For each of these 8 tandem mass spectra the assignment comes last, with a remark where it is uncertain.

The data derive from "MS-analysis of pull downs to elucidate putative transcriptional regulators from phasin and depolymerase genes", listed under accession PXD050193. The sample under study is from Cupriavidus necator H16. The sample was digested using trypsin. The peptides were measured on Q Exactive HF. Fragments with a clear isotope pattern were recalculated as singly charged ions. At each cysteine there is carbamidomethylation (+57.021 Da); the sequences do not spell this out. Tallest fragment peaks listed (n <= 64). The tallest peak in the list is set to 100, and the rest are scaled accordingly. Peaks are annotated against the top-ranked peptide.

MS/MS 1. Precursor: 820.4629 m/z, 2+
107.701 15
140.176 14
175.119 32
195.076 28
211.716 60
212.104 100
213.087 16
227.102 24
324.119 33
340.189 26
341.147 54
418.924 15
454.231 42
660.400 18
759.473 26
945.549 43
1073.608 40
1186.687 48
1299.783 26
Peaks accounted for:
mz,ion
175.119,y(1)
660.400,y(6)
759.473,y(7)
945.549,y(8)
1073.608,y(9)
1186.687,y(10)
1299.783,y(11)
212.104,b(2)
341.147,b(3)
454.231,b(4)
195.076,b(2)-17
324.119,b(3)-17
227.102,int(PE)
340.189,int(PEL)
Peptide: NPELLQWVSLATLR
Reliability: near certain, 99%
Runners-up: none close
Monoisotopic mass: 1638.9093 Da
Organism: Cupriavidus necator
Neutral mass: 1638.911 Da

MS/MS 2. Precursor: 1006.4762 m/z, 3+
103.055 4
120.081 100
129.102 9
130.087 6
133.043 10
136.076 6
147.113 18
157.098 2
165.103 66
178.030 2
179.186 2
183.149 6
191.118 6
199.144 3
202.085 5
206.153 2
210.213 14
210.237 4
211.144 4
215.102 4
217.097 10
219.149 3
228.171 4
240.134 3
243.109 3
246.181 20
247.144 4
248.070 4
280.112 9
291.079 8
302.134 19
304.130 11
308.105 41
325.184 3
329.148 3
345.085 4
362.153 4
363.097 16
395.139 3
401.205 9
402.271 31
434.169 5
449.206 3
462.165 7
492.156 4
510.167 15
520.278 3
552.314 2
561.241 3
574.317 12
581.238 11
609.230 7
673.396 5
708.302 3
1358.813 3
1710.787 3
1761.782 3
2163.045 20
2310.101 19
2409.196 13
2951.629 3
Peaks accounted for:
mz,ion
147.113,y(1)
246.181,y(2)
402.271,y(4)
574.317,y(6)
673.396,y(7)
1710.787,y(16)
2163.045,y(20)
2310.101,y(21)
2409.196,y(22)
308.105,b(2)
395.139,b(3)
510.167,b(4)
609.230,b(5)
708.302,b(6)
129.102,y(1)-18
130.087,y(1)-17
228.171,y(2)-18
492.156,b(4)-18
280.112,a(2)
581.238,a(5)
157.098,int(VG)
183.149,int(PL-28)
199.144,int(VV)
211.144,int(PL)
215.102,int(DV)
219.149,int(VF-28)
243.109,int(NQ)
247.144,int(VF)
248.070,int(CS)
302.134,int(SDV)
325.184,int(PLN)
329.148,int(VGDG)
345.085,int(CSD-18)
363.097,int(CSD)
401.205,int(SDVV)
462.165,int(CSDV)
552.314,int(PLNQV)
120.081,F immonium
133.043,C(cam) immonium
136.076,Y immonium
Peptide: FCSDVVFPLNQVGDREGCTYVGDGVVK
Reliability: very likely, 90%
Runners-up: none close
Monoisotopic mass: 3016.4059 Da
Organism: Cupriavidus necator
Neutral mass: 3016.407 Da

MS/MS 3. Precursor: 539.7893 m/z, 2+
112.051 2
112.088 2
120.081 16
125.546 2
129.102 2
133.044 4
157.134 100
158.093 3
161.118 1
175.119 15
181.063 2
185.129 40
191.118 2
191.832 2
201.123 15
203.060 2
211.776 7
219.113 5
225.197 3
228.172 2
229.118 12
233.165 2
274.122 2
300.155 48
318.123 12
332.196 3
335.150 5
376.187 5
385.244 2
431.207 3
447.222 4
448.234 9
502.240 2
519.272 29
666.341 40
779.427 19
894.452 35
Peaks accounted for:
mz,ion
175.119,y(1)
335.150,y(2)
448.234,y(3)
519.272,y(4)
666.341,y(5)
779.427,y(6)
894.452,y(7)
185.129,b(2)
300.155,b(3)
158.093,y(1)-17
318.123,y(2)-17
431.207,y(3)-17
502.240,y(4)-17
157.134,a(2)
191.118,int(FA-28)
201.123,int(LD-28)
219.113,int(FA)
229.118,int(LD)
274.122,int(LC)
332.196,int(LFA)
376.187,int(DLF)
447.222,int(DLFA)
112.088,R-17 immonium
120.081,F immonium
133.044,C(cam) immonium
Peptide: ALDLFALCR
Reliability: near certain, 99%
Runners-up: none close
Monoisotopic mass: 1077.5641 Da
Organism: Cupriavidus necator
Neutral mass: 1077.564 Da

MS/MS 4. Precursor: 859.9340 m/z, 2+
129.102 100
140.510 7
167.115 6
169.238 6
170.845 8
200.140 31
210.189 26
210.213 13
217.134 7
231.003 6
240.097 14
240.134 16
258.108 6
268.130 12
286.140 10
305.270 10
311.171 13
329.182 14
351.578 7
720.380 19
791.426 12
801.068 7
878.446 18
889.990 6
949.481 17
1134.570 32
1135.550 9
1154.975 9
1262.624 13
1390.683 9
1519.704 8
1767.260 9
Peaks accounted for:
mz,ion
720.380,y(6)
791.426,y(7)
878.446,y(8)
949.481,y(9)
1134.570,y(11)
1262.624,y(12)
1390.683,y(13)
1519.704,y(14)
200.140,b(2)
329.182,b(3)
311.171,b(3)-18
Peptide: AKEQQGQASAPRPFGF
Reliability: near certain, 99%
Runners-up: none close
Monoisotopic mass: 1717.8536 Da
Organism: Cupriavidus necator
Neutral mass: 1717.853 Da

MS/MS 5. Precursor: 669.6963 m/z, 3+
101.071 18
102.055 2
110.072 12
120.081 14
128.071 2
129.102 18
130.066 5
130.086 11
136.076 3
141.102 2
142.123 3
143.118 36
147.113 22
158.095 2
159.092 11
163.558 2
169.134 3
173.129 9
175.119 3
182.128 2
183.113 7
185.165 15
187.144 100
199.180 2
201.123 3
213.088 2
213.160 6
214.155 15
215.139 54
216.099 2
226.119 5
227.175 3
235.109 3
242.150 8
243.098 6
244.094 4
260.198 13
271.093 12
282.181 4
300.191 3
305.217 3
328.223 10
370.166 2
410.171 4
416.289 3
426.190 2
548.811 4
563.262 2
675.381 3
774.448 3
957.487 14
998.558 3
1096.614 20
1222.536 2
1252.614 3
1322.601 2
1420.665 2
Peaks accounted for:
mz,ion
147.113,y(1)
260.198,y(2)
416.289,y(4)
957.487,y(9)
1252.614,y(12)
215.139,b(2)
328.223,b(3)
129.102,y(1)-18
130.086,y(1)-17
187.144,a(2)
173.129,int(SL-28)
183.113,int(SL-18)
185.165,int(LV-28)
199.180,int(LL-28)
201.123,int(SL)
213.088,int(PD)
213.160,int(LV)
214.155,int(LQ-28)
227.175,int(LL)
242.150,int(LQ)
282.181,int(LVS-18)
300.191,int(LVS)
101.071,Q immonium
102.055,E immonium
110.072,H immonium
Peptide: TLLVSLQGTHPDAEEGVIK
Reliability: very likely, 90%
Runners-up: none close
Monoisotopic mass: 2006.0684 Da
Organism: Cupriavidus necator
Neutral mass: 2006.067 Da

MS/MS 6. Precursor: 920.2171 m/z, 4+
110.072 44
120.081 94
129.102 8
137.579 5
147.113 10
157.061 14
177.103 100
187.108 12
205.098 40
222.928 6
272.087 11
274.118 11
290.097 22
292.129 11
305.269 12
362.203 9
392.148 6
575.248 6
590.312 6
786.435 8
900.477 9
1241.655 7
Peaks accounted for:
mz,ion
147.113,y(1)
362.203,y(4)
590.312,y(6)
786.435,y(8)
900.477,y(9)
205.098,b(2)
292.129,b(3)
129.102,y(1)-18
274.118,b(3)-18
575.248,b(6)-18
177.103,a(2)
187.108,int(VS)
272.087,int(SSD-18)
290.097,int(SSD)
110.072,H immonium
120.081,F immonium
Peptide: GFSSDVSTEGGPVHLSLAFNPSHLEIVNPVVEGSAK
Reliability: toss-up, 60%
Runners-up: none close
Neutral mass: 3676.839 Da

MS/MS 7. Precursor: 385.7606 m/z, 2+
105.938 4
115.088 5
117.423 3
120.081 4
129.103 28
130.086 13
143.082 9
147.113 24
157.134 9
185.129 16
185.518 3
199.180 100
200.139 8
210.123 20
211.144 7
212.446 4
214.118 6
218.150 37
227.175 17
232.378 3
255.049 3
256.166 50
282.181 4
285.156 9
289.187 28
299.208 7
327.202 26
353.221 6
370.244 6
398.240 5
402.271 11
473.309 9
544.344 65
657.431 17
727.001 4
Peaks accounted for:
mz,ion
147.113,y(1)
218.150,y(2)
289.187,y(3)
402.271,y(4)
473.309,y(5)
544.344,y(6)
657.431,y(7)
227.175,b(2)
129.103,y(1)-18
130.086,y(1)-17
200.139,y(2)-18
199.180,a(2)
115.088,int(AA-28)
143.082,int(AA)
157.134,int(LA-28)
185.129,int(LA)
256.166,int(LAA)
327.202,int(AALA)
Peptide: LLAALAAK
Reliability: near certain, 99%
Runners-up: none close
Monoisotopic mass: 769.5062 Da
Organism: Cupriavidus necator
Neutral mass: 769.507 Da

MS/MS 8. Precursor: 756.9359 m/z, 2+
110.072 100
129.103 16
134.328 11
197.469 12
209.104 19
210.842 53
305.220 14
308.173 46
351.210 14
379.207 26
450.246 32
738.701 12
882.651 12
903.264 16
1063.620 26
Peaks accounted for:
mz,ion
1063.620,y(11)
308.173,b(3)
379.207,b(4)
450.246,b(5)
129.103,y(1)-18
209.104,int(HA)
110.072,H immonium
Peptide: IGHAAPLTGGIAHLGK
Reliability: toss-up, 60%
Runners-up: none close
Neutral mass: 1511.857 Da